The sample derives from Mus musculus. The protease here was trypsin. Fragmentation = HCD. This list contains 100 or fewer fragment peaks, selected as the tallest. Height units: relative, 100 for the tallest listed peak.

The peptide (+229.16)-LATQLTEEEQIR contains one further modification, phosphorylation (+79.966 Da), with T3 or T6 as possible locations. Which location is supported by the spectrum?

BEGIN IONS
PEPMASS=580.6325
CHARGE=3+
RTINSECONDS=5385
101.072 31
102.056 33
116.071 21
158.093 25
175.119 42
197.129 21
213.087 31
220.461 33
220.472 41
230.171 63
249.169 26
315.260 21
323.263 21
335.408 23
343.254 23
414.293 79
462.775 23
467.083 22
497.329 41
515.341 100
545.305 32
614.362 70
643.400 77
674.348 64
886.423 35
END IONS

Site: T6. Peptide: (+229.16)-LATQLT(+79.97)EEEQIR. On the basis of b3 at 515.341 and b4 at 643.400, the site that fits is T6, not T3.

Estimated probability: 0.99
Matched peaks:
175.119: y1
545.305: y4
674.348: y5
343.254: b1
414.293: b2
515.341: b3
643.400: b4
158.093: y1-NH3
886.423: y7-H3PO4
497.329: b3-H2O
315.260: a1
101.072: Q immonium
102.056: E immonium
230.171: cleaved tag